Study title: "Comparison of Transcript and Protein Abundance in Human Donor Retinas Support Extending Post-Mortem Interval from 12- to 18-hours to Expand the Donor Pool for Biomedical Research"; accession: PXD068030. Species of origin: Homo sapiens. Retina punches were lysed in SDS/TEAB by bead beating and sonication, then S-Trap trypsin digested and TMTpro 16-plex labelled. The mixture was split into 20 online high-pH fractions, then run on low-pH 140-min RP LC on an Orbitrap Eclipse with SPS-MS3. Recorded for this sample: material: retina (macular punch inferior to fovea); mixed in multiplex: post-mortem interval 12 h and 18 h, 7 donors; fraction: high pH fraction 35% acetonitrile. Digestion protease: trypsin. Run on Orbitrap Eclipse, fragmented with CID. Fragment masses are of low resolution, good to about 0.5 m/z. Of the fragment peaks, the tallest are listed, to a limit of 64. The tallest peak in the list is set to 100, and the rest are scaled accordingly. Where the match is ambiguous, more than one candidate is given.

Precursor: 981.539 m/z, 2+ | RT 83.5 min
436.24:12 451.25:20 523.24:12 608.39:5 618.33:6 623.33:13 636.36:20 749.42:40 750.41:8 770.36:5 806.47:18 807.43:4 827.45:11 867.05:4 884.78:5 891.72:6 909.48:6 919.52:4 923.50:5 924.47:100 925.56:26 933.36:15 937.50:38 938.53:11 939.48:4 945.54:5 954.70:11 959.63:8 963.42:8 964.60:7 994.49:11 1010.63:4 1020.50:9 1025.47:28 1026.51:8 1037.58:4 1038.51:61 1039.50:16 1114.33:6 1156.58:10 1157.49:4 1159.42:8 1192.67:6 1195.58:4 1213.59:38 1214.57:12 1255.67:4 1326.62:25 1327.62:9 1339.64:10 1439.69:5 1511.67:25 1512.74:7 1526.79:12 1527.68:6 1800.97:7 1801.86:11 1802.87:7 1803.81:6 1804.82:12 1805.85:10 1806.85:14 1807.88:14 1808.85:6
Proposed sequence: [TMTpro]-MSILGMTPGFGDK[TMTpro]
Match confidence: confident, 99%
Not ruled out: none
Modifications: a TMTpro tag on the N-terminus and a TMTpro tag on K13 | Molecular formula: C75[13C]14H146N16[15N]4O24S2 | Calculated mass: 1961.0611 Da | Intensity explained: 77% | Precursor neutral mass: 1961.063 Da
Fragment matches: y6 = 924.47, b7 = 1038.51, b4 = 749.42, y9 = 1213.59, b6 = 937.50, y7 = 1025.47, y6 M+1 = 925.56, y10 = 1326.62, b12 = 1511.67, b3 = 636.36, y1 = 451.25, b5 = 806.47, b7 M+1 = 1039.50, y3 = 623.33, y12 = 1526.79, b1 = 436.24, b2 = 523.24, y9 M+1 = 1214.57, y5 = 827.45, b6 M+1 = 938.53, y8 = 1156.58, b10 = 1339.64, y10 M+1 = 1327.62, b7-H2O = 1020.50, b4 M+1 = 750.41, y7 M+1 = 1026.51, b12 M+1 = 1512.74, b9 = 1192.67, b3-H2O = 618.33, a6 = 909.48, y12 M+1 = 1527.68, y4 = 770.36, a3 = 608.39, y11 = 1439.69, b5 M+1 = 807.43, b6-H2O = 919.52, y8 M+1 = 1157.49, y9-H2O = 1195.58, a7 = 1010.63